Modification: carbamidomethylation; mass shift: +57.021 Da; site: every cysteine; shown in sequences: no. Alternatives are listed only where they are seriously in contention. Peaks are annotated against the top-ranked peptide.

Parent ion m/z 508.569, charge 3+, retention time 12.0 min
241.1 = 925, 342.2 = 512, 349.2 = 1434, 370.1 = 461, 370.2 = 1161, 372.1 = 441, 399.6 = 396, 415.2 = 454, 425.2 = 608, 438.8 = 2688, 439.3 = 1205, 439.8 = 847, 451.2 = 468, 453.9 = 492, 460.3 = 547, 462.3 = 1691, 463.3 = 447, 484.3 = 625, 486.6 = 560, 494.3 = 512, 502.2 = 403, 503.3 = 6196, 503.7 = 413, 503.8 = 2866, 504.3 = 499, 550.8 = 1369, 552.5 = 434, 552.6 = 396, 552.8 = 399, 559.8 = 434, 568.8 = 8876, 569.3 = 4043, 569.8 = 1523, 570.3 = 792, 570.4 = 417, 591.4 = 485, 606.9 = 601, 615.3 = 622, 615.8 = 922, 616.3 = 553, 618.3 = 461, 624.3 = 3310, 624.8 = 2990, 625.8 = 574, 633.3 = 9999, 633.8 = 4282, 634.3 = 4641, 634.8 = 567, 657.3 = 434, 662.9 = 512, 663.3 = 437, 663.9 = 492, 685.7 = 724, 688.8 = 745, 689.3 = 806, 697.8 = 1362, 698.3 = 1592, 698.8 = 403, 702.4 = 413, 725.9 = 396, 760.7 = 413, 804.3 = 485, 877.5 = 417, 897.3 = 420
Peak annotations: y3+ = 349.2; y4+ = 462.3; y5+ = 591.4; y7++ = 438.8; y8++ = 503.3; y9++ = 568.8; y10++ = 633.3; y11++ = 697.8; b6+ = 804.3; y10-H2O++ = 624.3; b2-H2O+ = 241.1; b3-H2O+ = 370.2; y4+ isotope = 463.3
Top candidate: EEEMEREEITTK, 99%
Modified residues: none; Molecular formula: C61H102N16O27S; Calculated mass: 1522.6821 Da; Matched intensity: 46%; Protein's organism: Homo sapiens; Observed mass: 1522.685 Da; Order not fixed by the main ion series: T10-K12

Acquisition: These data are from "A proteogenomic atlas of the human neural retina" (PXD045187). The sample was sourced from Homo sapiens. The digest was prepared with chymotrypsin. Instrument for these spectra: timsTOF Pro 2. Expect fragment mass errors of up to 0.5 m/z.